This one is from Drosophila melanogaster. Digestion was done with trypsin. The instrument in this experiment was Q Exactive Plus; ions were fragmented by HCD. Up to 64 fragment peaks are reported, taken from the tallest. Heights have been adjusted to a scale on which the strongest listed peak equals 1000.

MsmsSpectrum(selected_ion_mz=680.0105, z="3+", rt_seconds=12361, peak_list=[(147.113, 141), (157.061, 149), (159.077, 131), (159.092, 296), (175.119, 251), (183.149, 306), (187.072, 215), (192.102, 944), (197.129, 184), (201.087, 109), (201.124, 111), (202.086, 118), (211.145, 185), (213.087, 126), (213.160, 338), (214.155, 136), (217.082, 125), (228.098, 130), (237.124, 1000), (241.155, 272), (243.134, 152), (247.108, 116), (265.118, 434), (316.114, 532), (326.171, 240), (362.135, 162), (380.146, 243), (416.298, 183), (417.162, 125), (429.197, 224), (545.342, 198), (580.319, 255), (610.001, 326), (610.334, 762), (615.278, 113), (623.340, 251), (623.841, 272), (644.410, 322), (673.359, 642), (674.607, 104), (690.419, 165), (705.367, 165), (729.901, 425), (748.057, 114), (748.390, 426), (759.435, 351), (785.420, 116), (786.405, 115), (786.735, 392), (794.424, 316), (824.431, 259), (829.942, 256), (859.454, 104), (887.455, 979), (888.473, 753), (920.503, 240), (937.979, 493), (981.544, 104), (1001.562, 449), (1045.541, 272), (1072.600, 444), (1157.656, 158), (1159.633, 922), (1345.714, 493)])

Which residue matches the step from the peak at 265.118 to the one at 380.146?
They sit 115.028 apart, and that matches aspartate (D) (residue mass 115.027).

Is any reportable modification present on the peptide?
No.

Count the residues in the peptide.
17 residues.

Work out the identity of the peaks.
a(2) 237.124 | y(15) 2+ 887.455 | y(10) 1159.633 | y(7) 888.473 | y(11) 2+ 673.359 | internal DAE 316.114 | y(16) 2+ 937.979 | y(11) 1345.714 | y(8) 1001.562 | y(9) 1072.600 | b(2) 265.118 | y(12) 2+ 729.901 | y(6) 759.435 | y(5) 644.410 | y(13) 2+ 794.424 | Imm-W 159.092 | y(14) 2+ 829.942 | y(10) 2+ 580.319 | b(3) 380.146 | internal DAEL 429.197 | internal DA 187.072 | y(4) 545.342 | y(3) 416.298 | b(3)-H2O 362.135 | internal EL 243.134 | y(1) 147.113 | internal SA 159.077 | internal TD 217.082 | internal TDAE 417.162 | y(13)-H2O 2+ 785.420 | b(2)-H2O 247.108 | internal AE 201.087

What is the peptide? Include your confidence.
YTDAELWSALEDVELRK [0.99]

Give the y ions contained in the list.
y1, y3, y4, y5, y6, y7, y8, y9, y10, y11, y12, y13, y14, y15 and y16.